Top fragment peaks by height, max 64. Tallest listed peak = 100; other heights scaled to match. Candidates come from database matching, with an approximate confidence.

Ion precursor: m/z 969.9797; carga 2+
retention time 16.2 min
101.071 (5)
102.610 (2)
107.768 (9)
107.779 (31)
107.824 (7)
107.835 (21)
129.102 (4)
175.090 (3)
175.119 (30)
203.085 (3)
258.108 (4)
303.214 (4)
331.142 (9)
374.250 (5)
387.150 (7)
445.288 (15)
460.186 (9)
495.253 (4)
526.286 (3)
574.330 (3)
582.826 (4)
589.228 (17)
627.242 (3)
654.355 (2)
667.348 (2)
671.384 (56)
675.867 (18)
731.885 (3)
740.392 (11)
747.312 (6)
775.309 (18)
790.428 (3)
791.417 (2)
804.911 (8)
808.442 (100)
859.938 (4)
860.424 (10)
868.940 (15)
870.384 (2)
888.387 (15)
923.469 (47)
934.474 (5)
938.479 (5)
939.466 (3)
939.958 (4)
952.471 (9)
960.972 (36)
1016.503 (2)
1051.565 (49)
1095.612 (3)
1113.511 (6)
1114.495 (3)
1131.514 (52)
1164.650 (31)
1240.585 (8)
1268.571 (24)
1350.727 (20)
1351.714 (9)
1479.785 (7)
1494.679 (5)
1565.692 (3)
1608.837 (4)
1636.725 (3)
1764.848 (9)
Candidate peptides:
* AMQEEWLKDHPEAAKR, probability 99%
Mods: none
Molecular formula: C84H131N25O26S
Monoisotopic mass: 1937.9418 Da
Precursor mass error: +1.6 ppm
Share of listed intensity explained: 84%
Residues whose order the peaks leave open: A1-M2
Peak identities: 101.071 (immonium Q), 175.090 (a2), 175.119 (y1), 203.085 (b2), 258.108 (int(QE)), 303.214 (y2), 331.142 (b3), 374.250 (y3), 387.150 (int(QEE)), 445.288 (y4), 460.186 (b4), 526.286 (y9(2+)), 574.330 (y5), 582.826 (y10(2+)), 589.228 (b5), 654.355 (y6-17), 667.348 (y11-17(2+)), 671.384 (y6), 675.867 (y11(2+)), 740.392 (y12(2+)), 747.312 (a6), 775.309 (b6), 790.428 (y7-18), 791.417 (y7-17), 804.911 (y13(2+)), 808.442 (y7), 859.938 (y14-18(2+)), 860.424 (y14-17(2+)), 868.940 (y14(2+)), 870.384 (b7-18), 888.387 (b7), 923.469 (y8), 960.972 (p-18(2+)), 1051.565 (y9), 1113.511 (b9-18), 1114.495 (b9-17), 1131.514 (b9), 1164.650 (y10), 1240.585 (a10), 1268.571 (b10), 1350.727 (y11), 1494.679 (b12), 1565.692 (b13), 1764.848 (b15)

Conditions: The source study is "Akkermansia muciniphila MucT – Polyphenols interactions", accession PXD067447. The sample was prepared from Akkermansia muciniphila ATCC BAA-835. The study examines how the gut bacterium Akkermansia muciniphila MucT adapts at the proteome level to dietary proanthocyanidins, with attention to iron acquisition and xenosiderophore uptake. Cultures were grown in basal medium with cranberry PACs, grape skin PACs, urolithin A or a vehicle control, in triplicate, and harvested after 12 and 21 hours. The sample: strain: MucT (ATCC BAA-835); material: cells; medium: basal medium; treatment: vehicle control; time: 21 h. Proteins were cut into peptides with trypsin. Acquisition details: instrument Orbitrap Exploris 480, fragmentation HCD.